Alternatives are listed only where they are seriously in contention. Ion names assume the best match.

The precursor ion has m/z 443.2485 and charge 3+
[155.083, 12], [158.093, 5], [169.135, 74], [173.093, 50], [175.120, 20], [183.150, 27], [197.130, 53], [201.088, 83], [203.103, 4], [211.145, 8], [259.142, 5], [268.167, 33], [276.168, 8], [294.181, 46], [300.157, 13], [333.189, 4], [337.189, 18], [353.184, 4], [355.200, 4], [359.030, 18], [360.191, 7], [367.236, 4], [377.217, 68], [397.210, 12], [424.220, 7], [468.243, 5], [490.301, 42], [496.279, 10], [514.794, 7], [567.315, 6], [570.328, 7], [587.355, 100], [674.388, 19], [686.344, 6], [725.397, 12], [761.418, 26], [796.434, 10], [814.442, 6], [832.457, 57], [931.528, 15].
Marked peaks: 175.120 [y1 +R] | 276.168 [y2 +T] | 377.217 [y3 +T] | 490.301 [y4 +I] | 587.355 [y5 +P] | 294.181 [y5++] | 674.388 [y6 +S] | 761.418 [y7 +S] | 832.457 [y8 +A] | 931.528 [y9 +V] | 514.794 [y10++ +P] | 201.088 [b2 +AE] | 300.157 [b3 +V] | 397.210 [b4 +P] | 496.279 [b5 +V] | 567.315 [b6 +A] | 158.093 [y1-NH3] | 259.142 [y2-NH3] | 360.191 [y3-NH3] | 570.328 [y5-NH3] | 814.442 [y8-H2O] | 173.093 [a2] | 169.135 [VP-CO internal] | 183.150 [PI-CO internal] | 197.130 [VP internal] | 203.103 [TT internal] | 211.145 [PI internal] | 268.167 [PVA internal] | 355.200 [PVAS internal] | 367.236 [VPVA internal]
Sequence: AEVPVASSPITTR - firm
PTMs: none; Mass error: +7.0 ppm; Explained intensity: 90%; Organism: Homo sapiens; Neutral mass: 1326.724 Da; Order not shown by the fragments: A1-E2

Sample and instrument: Biological source: Homo sapiens. Fragmentation method: HCD.